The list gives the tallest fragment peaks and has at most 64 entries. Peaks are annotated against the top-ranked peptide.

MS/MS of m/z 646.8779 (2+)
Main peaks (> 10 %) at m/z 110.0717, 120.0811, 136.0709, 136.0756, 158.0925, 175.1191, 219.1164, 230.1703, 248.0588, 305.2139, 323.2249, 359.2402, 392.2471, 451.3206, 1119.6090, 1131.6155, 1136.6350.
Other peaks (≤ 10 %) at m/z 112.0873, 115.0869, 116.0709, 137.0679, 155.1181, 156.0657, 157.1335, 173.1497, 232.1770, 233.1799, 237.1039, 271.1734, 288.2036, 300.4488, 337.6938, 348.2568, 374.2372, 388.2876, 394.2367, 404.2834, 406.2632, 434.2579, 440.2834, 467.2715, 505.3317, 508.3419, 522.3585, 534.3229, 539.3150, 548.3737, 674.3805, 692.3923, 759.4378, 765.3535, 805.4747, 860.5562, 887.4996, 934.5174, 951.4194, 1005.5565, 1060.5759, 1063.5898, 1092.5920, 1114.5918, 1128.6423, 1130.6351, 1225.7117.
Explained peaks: 175.1191 [y1 +R]; 288.2036 [y2 +I]; 359.2402 [y3 +A]; 759.4378 [y7]; 887.4996 [y8 +Q]; 406.2632 [b1 +(tmtpro)-T]; 534.3229 [b2 +Q]; 692.3923 [b4 +AS]; 805.4747 [b5 +L]; 934.5174 [b6 +E]; 1005.5565 [b7 +A]; 158.0925 [y1-NH3]; 271.1734 [y2-NH3]; 674.3805 [b4-H2O]; 112.0873 [immonium R-NH3]; 305.2139 [tag ion]
Proposed peptide: (tmtpro)-TQASLEAIR, confident
PTMs: a TMTpro tag on the N-terminus | Calculated monoisotopic mass: 1291.7421 Da | Error: -0.6 ppm | Share of listed intensity explained: 22% | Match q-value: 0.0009 | From protein: Harmonin-binding protein USHBP1 (USHBP1, Q8N6Y0) | Position in protein: 197-205 | Species: Homo sapiens | Neutral mass: 1291.741 Da | Order taken from the database: A3-S4

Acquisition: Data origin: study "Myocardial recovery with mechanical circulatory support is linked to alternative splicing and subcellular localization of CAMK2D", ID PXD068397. Source species: Homo sapiens. Peptides were generated by digestion with trypsin. Spectra were acquired on Q Exactive HF-X. These are deconvoluted peaks, so an ion of higher charge, the precursor included, can appear at its 1+ m/z.